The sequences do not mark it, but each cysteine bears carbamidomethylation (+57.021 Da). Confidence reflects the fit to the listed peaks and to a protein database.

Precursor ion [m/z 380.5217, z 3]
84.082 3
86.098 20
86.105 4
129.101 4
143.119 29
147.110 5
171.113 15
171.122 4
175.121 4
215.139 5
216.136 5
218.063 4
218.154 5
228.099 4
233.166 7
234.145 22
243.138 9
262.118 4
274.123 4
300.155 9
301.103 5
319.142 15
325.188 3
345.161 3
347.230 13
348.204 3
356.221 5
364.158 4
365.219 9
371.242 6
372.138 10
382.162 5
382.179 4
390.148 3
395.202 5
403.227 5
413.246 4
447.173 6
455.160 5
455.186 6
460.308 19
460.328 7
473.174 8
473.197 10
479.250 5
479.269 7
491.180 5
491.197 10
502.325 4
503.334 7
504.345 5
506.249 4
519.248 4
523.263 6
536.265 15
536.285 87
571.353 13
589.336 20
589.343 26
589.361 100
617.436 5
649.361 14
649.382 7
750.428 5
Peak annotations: immonium K-NH3 at 84.082 | immonium L/I at 86.098 | b2+ at 218.063 | y2+ at 218.154 | b3-H2O+ at 301.103 | GNF internal at 319.142 | y6++ at 325.188 | y3+ at 365.219 | b4-H2O+ at 372.138 | b4+ at 390.148 | b5-H2O+ at 473.174 | y4+ at 479.269 | b5+ at 491.197 | y5-NH3+ at 519.248 | y5+ at 536.285 | y6+ at 649.361 | y7+ at 750.428
Possible identities: {"GCTATLGNFAK": "99%"}
Mods: only the fixed ones
Elemental formula: C48H78N14O16S
Monoisotopic mass: 1138.5441 Da
Precursor error: -0.7 ppm
Backbone bonds with an ion: 7 of 10
Taxon: Homo sapiens
Precursor neutral mass: 1138.543 Da
Order not fixed by the main ion series: G1-C2, T3-A4, A10-K11

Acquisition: The biological source of the sample is Homo sapiens. Digestion was done with trypsin. The spectra were recorded on TripleTOF 5600.